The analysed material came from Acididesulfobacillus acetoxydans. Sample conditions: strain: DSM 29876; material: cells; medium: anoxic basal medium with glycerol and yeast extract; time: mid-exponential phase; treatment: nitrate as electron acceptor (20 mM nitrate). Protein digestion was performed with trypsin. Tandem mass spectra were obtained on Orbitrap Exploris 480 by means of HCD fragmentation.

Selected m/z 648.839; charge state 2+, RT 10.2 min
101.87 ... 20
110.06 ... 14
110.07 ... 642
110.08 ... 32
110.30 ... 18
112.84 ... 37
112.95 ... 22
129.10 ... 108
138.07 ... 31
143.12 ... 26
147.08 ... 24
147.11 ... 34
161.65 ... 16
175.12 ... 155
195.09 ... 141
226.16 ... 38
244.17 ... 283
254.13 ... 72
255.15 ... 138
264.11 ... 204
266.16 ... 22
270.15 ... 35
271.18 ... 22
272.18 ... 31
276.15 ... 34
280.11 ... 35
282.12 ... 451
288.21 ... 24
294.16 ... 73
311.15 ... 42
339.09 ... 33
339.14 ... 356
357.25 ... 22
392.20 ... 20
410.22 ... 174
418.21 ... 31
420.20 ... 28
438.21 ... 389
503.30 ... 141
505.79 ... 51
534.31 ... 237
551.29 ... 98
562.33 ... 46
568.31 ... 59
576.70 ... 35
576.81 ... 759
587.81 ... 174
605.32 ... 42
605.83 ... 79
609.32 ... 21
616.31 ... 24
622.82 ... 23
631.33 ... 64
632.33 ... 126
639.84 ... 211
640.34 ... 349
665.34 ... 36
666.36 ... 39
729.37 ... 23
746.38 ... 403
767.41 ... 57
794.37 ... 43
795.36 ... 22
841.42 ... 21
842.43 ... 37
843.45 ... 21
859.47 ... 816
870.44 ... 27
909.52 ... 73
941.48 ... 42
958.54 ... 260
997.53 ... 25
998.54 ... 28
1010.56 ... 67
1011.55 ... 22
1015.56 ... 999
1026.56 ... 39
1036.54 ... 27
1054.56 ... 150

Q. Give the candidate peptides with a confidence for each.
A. SGHGVLNESQIR
Conf.: 0.99

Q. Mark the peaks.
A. y(9) at 1015.56; y(7) at 859.47; y(10)^2 at 576.81; immonium H at 110.07; b(3) at 282.12; y(6) at 746.38; b(5) at 438.21; b(4) at 339.14; y(8) at 958.54; precursor-H2O^2 at 639.84; b(3)-H2O at 264.11; a(5) at 410.22; y(1) at 175.12; y(4) at 503.30; internal GH at 195.09; b(6) at 551.29; internal HGV at 294.16; a(3) at 254.13; b(8) at 794.37; a(4) at 311.15; y(11)^2 at 605.32; y(7)-NH3 at 842.43; b(7) at 665.34; b(5)-H2O at 420.20; y(2) at 288.21; y(2)-NH3 at 271.18